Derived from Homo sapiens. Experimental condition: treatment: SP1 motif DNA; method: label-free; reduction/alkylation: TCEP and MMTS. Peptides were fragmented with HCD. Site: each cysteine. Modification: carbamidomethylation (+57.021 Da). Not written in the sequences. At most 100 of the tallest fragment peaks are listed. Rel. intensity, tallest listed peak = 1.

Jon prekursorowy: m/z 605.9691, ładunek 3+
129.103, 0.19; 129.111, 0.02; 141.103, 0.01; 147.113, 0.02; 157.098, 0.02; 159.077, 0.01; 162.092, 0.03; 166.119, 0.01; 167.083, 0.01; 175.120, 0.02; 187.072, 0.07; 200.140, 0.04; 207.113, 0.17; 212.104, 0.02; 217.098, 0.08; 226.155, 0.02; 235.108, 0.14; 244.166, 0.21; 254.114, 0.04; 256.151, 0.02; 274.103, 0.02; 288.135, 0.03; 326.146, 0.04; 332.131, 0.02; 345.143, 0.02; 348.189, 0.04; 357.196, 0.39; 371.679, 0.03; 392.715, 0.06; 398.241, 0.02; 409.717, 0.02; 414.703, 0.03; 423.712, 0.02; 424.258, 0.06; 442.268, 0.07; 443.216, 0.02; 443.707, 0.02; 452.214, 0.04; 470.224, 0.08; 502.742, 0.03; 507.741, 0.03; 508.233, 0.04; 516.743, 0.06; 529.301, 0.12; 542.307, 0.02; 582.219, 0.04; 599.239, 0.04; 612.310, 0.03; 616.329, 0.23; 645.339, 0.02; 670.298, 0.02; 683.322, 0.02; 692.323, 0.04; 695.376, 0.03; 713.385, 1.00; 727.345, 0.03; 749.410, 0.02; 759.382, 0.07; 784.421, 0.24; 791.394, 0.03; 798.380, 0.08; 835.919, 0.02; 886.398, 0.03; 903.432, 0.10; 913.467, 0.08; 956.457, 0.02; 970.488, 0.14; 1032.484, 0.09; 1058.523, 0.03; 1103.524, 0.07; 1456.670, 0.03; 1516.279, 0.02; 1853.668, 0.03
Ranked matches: {"FSAKPNNSGEAPSSPTPK": "secure, 99%"}
PTMs: none
Chemical formula: C78H122N22O28
Calculated monoisotopic mass: 1814.8799 Da
Precursor mass error: +3.1 ppm
Matched intensity: 86%
From protein: DNA ligase 3 (LIG3, P49916)
Position in protein: 229-246
Protein's organism: Homo sapiens
Observed mass: 1814.885 Da
Order taken from the database: F1-S2, A3-N6, P15-T16
Ions assigned:
129.10 → y1-H2O
147.11 → y1
159.08 → int(SA)
187.07 → int(GE)
200.14 → int(AK)
207.11 → a2
212.10 → int(PN)
217.10 → b2-H2O
226.16 → y2-H2O
235.11 → b2
244.17 → y2
256.15 → y5-H2O++
274.10 → int(SGE)
288.14 → b3-H2O
326.15 → int(PNN)
345.14 → int(SGEA)
348.19 → y7-H2O++
357.20 → y7++
371.68 → b7-NH3++
392.72 → y8++
414.70 → b8-H2O++
423.71 → b8++
424.26 → y4-H2O
442.27 → y4
443.22 → b9-H2O++
443.71 → b9-NH3++
470.22 → int(PSSPT)
507.74 → b10-H2O++
508.23 → b10-NH3++
516.74 → b10++
529.30 → y5
616.33 → y6
645.34 → b6
683.32 → y14-NH3++
695.38 → y7-H2O
713.39 → y7
727.35 → b15-H2O++
759.38 → b7
784.42 → y8
791.39 → y16++
886.40 → b9-NH3
903.43 → b9
913.47 → y9
970.49 → y10
1032.48 → b10
1103.52 → b11